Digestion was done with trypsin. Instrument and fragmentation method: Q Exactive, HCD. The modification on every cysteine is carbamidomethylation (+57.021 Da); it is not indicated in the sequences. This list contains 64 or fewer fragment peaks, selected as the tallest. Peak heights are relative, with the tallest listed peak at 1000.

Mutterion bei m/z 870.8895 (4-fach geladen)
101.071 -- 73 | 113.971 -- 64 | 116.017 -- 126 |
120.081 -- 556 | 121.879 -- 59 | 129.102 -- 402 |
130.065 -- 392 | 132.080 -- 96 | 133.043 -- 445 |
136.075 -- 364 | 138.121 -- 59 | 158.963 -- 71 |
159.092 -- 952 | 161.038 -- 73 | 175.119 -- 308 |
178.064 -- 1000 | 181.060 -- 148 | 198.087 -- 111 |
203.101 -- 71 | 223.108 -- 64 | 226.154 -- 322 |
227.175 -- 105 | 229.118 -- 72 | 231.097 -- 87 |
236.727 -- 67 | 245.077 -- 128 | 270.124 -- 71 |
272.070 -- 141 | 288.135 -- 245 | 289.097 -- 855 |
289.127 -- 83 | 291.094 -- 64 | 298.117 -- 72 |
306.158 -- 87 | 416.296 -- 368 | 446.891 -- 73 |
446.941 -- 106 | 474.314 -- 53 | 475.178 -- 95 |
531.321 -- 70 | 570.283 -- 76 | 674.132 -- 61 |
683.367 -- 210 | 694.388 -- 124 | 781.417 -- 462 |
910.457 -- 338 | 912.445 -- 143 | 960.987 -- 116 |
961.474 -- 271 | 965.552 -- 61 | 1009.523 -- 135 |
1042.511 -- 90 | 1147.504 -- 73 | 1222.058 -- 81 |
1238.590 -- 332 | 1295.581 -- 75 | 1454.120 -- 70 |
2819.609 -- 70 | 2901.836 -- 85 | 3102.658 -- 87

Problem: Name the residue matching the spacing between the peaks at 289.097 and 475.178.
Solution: Taking the difference yields 186.081, in agreement with tryptophan (W), residue mass 186.079.

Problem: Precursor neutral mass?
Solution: 3479.529 Da, calculated as (m/z − 1.00728) × 4.

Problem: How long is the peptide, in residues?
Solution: The peptide has 28 residues.

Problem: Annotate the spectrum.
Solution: y1 +R 175.119; y3 +KI 416.296; y4 +D 531.321; y5 +Y 694.388; y6 +S 781.417; y7 +E 910.457; y8 +V 1009.523; y11 +GGD 1238.590; y16++ 912.445; y17++ +P 960.987; y18++ +Y 1042.511; y21++ +DED 1222.058; y22++ +F 1295.581; b2 +CQ 289.097; b3 +W 475.178; b2-NH3 272.070; a1 133.043; internal-TE-CO 203.101; internal-PK 226.154; internal-VE 229.118; internal-TE 231.097; internal-DE 245.077; internal-WT-H2O 270.124; internal-WT 288.135; internal-PKSEQ 570.283; internal-PKSEQL 683.367; Q immonium 101.071; F immonium 120.081; Y immonium 136.075; W immonium 159.092

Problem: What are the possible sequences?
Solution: CQWTEWFDEDYPKSEQLGGDVESYDKIR
Certainty: 99%

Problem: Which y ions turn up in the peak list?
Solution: y1, y3, y4, y5, y6, y7, y8, y11, y16, y17, y18, y21 and y22.